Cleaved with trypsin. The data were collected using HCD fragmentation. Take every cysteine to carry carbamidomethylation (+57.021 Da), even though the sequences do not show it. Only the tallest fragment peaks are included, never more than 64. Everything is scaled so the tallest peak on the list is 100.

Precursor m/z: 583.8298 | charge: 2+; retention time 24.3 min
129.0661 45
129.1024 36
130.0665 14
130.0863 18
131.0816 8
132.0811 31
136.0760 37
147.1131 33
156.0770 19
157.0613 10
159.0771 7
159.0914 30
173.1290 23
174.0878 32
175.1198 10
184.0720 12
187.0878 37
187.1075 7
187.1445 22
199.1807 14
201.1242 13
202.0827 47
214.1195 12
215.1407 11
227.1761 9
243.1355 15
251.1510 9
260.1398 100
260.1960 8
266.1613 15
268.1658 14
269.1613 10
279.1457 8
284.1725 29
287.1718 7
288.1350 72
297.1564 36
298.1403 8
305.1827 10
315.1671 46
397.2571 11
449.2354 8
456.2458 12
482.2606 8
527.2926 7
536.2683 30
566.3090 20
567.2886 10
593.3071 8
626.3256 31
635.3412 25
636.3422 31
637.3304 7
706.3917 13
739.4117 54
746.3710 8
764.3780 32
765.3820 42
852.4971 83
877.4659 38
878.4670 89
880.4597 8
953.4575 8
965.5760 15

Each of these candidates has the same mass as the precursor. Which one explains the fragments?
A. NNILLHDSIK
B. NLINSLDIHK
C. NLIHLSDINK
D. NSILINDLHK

D. Matched b and y fragment ions: 2 for A, 3 for B, 1 for C and 9 for D.

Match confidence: 99%
Ions assigned: 129.1024 y1-H2O, 130.0863 y1-NH3, 147.1131 y1, 174.0878 a2, 184.0720 b2-H2O, 202.0827 b2, 266.1613 y2-H2O, 284.1725 y2, 287.1718 a3, 297.1564 b3-H2O, 298.1403 b3-NH3, 315.1671 b3, 397.2571 y3, 456.2458 internal LIND, 626.3256 y5, 739.4117 y6, 852.4971 y7, 965.5760 y8